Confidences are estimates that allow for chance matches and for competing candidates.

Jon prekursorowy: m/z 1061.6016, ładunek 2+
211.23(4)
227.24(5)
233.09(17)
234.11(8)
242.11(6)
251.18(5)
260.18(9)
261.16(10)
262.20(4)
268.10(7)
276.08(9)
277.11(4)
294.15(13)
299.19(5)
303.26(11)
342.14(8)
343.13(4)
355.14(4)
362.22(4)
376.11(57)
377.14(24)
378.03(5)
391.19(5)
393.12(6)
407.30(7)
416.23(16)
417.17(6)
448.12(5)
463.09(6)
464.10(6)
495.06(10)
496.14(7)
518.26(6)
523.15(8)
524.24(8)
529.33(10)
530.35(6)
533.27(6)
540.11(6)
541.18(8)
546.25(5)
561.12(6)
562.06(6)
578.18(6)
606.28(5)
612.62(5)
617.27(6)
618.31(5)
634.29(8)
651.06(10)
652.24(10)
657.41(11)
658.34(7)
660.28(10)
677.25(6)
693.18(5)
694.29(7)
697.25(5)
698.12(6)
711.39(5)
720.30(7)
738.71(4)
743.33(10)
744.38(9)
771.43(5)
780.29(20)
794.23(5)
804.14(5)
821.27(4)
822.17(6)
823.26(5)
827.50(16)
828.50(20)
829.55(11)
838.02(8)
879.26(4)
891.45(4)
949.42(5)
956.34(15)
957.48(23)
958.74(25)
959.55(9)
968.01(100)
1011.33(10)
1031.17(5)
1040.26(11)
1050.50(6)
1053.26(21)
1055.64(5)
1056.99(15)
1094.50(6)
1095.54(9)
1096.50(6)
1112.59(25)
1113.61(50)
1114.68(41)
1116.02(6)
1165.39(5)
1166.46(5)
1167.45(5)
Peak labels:
ion	m/z
y2 +LK	260.18
y5 +GSE	533.27
y7 +PL	743.33
y9 +TL	957.48
b2 +II	227.24
b3 +D	342.14
b5 +FQ	617.27
Peptide call: IIDFQIAQVHTLPLGSELK
How sure: probable
Mods: none; Molecular formula: C98H160N24O28; Calculated monoisotopic mass: 2121.1834 Da; Precursor mass error: +2.5 ppm; Bond coverage: 7 of 18; Precursor neutral mass: 2121.189 Da; Residues whose order the peaks leave open: F4-Q5, I6-H10, T11-L12, P13-L14, G15-E17, L18-K19

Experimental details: The sample was sourced from Bacillus subtilis subsp. subtilis NCIB 3610 = ATCC 6051 = DSM 10. Conditions of this sample: strain: NCIB 3610; material: pellicle biofilm cells; time: 28 h. The proteins had been digested by trypsin. Fragment ions were generated by HCD. Expect fragment mass errors of up to 0.5 m/z.